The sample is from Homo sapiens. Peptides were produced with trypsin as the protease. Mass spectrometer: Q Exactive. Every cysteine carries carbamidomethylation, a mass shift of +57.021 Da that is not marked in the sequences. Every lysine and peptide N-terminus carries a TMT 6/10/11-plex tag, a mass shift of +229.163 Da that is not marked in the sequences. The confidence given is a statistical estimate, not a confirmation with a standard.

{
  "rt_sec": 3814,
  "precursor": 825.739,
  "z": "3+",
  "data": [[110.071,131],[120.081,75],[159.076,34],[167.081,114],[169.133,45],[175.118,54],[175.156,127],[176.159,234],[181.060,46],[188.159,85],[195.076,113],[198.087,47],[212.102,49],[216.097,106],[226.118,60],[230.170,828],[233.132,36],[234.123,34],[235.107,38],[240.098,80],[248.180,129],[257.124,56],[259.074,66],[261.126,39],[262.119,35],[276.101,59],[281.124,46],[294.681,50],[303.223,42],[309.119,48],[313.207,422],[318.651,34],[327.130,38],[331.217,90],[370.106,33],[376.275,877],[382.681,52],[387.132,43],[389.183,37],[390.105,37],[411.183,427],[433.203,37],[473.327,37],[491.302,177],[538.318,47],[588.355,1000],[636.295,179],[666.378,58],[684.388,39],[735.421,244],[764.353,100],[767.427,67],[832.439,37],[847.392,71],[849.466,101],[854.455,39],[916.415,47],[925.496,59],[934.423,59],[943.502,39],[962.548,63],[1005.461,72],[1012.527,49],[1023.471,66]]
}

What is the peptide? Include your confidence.
T(ph)PQQTSASQQM(ox)LNFPDK (confidence 99%)

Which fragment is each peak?
y3+	588.355
y1+	376.275
intact tag	230.170
b1+	411.183
y4+	735.421
b3+	636.295
y2+	491.302
int(SQ)	216.097
y5+	849.466
b4+	764.353
imm(F)	120.081
b7-H2O+	1005.461
b5-H2O+	847.392
b5-H3PO4+	767.427
b7+	1023.471
y6+	962.548
int(PQ)	226.118
b7-H3PO4+	925.496
int(QM(ox))	276.101
b6-H2O+	934.423
b4-H3PO4+	666.378
int(QQ)	257.124
y3++	294.681
b8-H3PO4+	1012.527
b3-H3PO4+	538.318
int(SQ-H2O)	198.087
b6-H3PO4+	854.455
int(M(ox)L)	261.126
int(QM(ox)L)	389.183
y5-NH3+	832.439
int(M(ox)L-CO)	233.132
int(NF)	262.119
int(SA)	159.076
int(NF-CO)	234.123